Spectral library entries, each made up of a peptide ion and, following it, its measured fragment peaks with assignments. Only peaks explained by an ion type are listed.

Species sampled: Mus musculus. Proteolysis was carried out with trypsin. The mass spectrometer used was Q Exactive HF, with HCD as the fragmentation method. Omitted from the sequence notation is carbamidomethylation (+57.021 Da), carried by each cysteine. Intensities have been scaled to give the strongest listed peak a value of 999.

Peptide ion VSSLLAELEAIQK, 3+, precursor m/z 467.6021
129.1020, 512 y1-H2O
130.0861, 326 y1-NH3
147.1120, 428 y1
157.1328, 318 int LA-CO
159.1123, 216 a2
169.0965, 71 b2-H2O
173.0918, 240 int AE-CO
173.1273, 291 int SL-CO
185.1282, 340 int LA
187.1070, 279 b2
199.1796, 63 int LL-CO
201.0867, 525 int AE
201.1219, 326 int SL
215.1389, 281 int EL-CO
225.1222, 157 int EL-H2O
227.1737, 80 int LL
242.1485, 263 int IQ
243.1317, 353 int EL
256.1279, 559 b3-H2O
257.1597, 583 y2-H2O
258.1428, 999 y2-NH3
270.1431, 589 int SSL-H2O
274.1388, 207 b3
275.1703, 618 y2
288.1531, 354 int SSL
296.1601, 81 int LAE-H2O
313.1846, 84 int AIQ
314.1693, 457 int LAE
314.2051, 124 int SLL
359.2283, 59 a4
369.2115, 246 b4-H2O
387.2219, 129 b4
388.2546, 366 y3
401.2374, 318 int SSLL
459.2901, 679 y4
500.3086, 139 b5
570.3217, 229 y5-H2O
588.3329, 900 y5
701.4149, 488 y6
830.4576, 177 y7
901.4947, 218 y8
Chance of being right: 99%